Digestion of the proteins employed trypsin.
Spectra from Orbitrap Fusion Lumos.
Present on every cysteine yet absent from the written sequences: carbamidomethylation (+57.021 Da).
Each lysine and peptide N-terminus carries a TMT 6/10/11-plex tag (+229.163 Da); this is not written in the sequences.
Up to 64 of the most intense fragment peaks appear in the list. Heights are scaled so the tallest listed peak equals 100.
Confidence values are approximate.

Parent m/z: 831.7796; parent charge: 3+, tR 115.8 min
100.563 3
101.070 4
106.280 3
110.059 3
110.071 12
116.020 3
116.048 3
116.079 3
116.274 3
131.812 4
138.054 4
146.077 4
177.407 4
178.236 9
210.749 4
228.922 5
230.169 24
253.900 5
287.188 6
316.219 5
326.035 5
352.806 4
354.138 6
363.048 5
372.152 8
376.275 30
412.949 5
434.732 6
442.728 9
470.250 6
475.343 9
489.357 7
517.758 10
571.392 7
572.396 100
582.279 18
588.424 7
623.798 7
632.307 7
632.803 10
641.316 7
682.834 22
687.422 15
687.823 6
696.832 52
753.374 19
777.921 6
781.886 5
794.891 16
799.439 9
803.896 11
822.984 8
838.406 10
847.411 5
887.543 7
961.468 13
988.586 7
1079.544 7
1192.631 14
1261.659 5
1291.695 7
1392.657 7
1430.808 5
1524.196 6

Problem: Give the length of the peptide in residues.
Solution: A total of 18 residues.

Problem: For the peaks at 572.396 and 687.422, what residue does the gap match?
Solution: The difference is 115.026, which corresponds to aspartate (D), residue mass 115.027.

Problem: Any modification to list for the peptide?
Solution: Nope.

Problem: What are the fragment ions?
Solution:
* 376.28 = y1+ +K
* 475.34 = y2+ +V
* 572.40 = y3+ +P
* 687.42 = y4+ +D
* 887.54 = y6+ +SL
* 988.59 = y7+ +T
* 287.19 = b1+ +G
* 517.76 = b7++
* 582.28 = b8++ +E
* 632.80 = b9++ +T
* 1392.66 = b10+ +Q
* 696.83 = b10++
* 753.37 = b11++ +L
* 803.90 = b12++ +T
* 847.41 = b13++ +S
* 961.47 = b15++ +LD
* 623.80 = b9-H2O++
* 687.82 = b10-H2O++
* 794.89 = b12-H2O++
* 838.41 = b13-H2O++
* 101.07 = immonium Q
* 230.17 = tag ion

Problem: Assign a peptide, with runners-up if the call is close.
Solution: GDREAFEETQLTSLDPVK (prob. 0.99)